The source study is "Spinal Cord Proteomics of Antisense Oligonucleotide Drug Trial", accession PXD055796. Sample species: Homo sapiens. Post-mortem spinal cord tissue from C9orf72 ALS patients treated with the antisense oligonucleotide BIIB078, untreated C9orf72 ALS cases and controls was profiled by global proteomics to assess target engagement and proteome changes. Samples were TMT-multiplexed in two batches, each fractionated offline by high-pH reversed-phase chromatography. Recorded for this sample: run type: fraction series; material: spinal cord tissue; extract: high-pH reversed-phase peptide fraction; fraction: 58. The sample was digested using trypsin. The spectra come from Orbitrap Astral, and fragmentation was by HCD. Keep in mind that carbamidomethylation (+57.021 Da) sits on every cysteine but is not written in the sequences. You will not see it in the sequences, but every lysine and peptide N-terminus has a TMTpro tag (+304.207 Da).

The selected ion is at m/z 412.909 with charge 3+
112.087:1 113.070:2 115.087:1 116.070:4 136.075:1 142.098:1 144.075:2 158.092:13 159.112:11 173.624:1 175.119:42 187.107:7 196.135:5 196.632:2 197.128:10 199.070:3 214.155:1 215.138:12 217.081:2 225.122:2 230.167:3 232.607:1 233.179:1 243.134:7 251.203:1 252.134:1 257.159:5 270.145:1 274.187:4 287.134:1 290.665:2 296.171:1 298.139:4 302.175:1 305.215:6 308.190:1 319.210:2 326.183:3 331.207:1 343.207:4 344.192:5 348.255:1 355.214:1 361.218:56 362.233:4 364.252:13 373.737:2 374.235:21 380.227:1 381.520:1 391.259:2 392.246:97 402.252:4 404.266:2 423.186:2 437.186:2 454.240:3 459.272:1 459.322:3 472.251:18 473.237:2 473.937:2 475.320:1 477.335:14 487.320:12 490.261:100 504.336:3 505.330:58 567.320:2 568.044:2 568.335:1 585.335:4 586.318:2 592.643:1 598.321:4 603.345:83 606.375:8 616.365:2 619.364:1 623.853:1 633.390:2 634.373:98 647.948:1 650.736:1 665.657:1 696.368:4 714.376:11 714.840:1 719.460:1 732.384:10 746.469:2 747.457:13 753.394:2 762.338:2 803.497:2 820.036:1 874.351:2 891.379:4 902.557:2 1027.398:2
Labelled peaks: 112.087 imm. R-NH3, 158.092 y1-NH3, 159.112 internal-SV-CO, 175.119 y1, 187.107 internal-SV, 199.070 internal-ES-H2O, 215.138 internal-IE-CO, 217.081 internal-ES, 225.122 internal-IE-H2O, 243.134 internal-IE, 257.159 y2-NH3, 274.187 y2, 302.175 y5++, 305.215 whole tag, 343.207 y3-H2O, 344.192 y3-NH3, 361.218 y3, 364.252 a1, 392.246 b1, 472.251 y4-H2O, 473.237 y4-NH3, 477.335 a2, 487.320 b2-H2O, 490.261 y4, 505.330 b2, 585.335 y5-H2O, 586.318 y5-NH3, 603.345 y5, 606.375 a3, 616.365 b3-H2O, 634.373 b3, 714.376 y6-H2O, 719.460 a4, 732.384 y6, 747.457 b4
Top hit: SIELESVR
P(correct): 0.99
Formula: C47[13C]7H94N12[15N]2O18
Calculated monoisotopic mass: 1235.7046 Da
Share of listed intensity explained: 82%
Cleavages seen: 7 of 7
Protein: Neurofilament medium polypeptide (NEFM, P07197)
Taxon: Homo sapiens